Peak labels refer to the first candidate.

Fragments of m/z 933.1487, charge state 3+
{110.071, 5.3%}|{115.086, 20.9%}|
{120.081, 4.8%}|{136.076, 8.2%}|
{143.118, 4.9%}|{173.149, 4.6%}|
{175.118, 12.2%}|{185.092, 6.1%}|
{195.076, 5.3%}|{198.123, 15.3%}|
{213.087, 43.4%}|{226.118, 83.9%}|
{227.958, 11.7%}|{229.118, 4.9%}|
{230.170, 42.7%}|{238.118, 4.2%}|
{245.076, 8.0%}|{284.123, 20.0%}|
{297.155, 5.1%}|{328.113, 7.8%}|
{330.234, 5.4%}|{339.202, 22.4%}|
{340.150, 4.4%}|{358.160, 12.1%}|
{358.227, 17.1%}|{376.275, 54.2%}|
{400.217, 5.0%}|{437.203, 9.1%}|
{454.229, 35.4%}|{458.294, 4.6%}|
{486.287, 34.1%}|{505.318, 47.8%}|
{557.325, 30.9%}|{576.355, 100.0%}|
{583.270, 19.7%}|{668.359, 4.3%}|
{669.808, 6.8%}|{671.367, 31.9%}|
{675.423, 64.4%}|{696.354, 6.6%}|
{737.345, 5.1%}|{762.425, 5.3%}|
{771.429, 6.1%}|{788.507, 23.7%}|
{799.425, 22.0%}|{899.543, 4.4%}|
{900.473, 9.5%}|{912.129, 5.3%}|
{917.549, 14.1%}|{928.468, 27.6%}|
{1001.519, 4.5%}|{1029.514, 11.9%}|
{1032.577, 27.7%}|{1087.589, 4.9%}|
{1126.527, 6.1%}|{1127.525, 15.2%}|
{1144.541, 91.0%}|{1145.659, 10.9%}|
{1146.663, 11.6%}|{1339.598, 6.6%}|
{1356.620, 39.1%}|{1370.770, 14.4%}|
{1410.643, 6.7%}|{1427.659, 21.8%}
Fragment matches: 185.092 is DP-CO internal, 198.123 is PQ-CO internal, 213.087 is DP internal, 226.118 is PQ internal, 229.118 is LD internal, 230.170 is cleaved tag, 245.076 is DE internal, 284.123 is PDA internal, 297.155 is APQ internal, 328.113 is DPD internal, 330.234 is a1, 339.202 is PQL internal, 340.150 is LDE-H2O internal, 358.160 is LDE internal, 358.227 is b1, 376.275 is y1, 454.229 is PQLD internal, 458.294 is a2, 486.287 is b2, 505.318 is y2, 557.325 is b3, 576.355 is y3, 583.270 is PQLDE internal, 671.367 is b4, 675.423 is y4, 696.354 is PQLDEL internal, 771.429 is a5, 788.507 is y5, 799.425 is b5, 899.543 is y6-H2O, 900.473 is a6, 917.549 is y6, 928.468 is b6, 1001.519 is a7, 1029.514 is b7, 1032.577 is y7, 1126.527 is b8-H2O, 1127.525 is b8-NH3, 1144.541 is b8, 1145.659 is y8, 1146.663 is y8 isotope, 1339.598 is b10-NH3, 1356.620 is b10, 1370.770 is y10, 1410.643 is b11-NH3, 1427.659 is b11
Sequence: [+229.1629]-QQANQETDPDAPQLDELVAEK[+229.1629]
Probability correct: 99%
Other contenders: -
PTMs: a TMT 6/10/11-plex tag on the N-terminus and a TMT 6/10/11-plex tag on K21
Elemental formula: C113[13C]8H195N29[15N]2O44
Mass error: +2.1 ppm
Backbone bonds with an ion: 18 of 20
Organism: Drosophila melanogaster
Neutral mass: 2796.424 Da
Stretches of unproven order: P9-D10, P12-Q13

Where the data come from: This one is from Drosophila melanogaster. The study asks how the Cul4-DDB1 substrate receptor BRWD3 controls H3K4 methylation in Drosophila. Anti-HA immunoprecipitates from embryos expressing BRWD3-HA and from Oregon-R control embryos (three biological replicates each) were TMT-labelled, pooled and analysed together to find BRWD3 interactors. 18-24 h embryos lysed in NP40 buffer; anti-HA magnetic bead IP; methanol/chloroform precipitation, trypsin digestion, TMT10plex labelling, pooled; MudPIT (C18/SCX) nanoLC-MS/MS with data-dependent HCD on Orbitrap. Experimental condition: material: embryos; time: 18-24 h after egg laying; extract: anti-HA immunoprecipitation; mixed conditions: BRWD3-HA IP and Oregon-R control IP, 3 replicates each. Peptides were produced with trypsin as the protease. The measurements used Orbitrap Fusion as the mass spectrometer and HCD for fragmentation.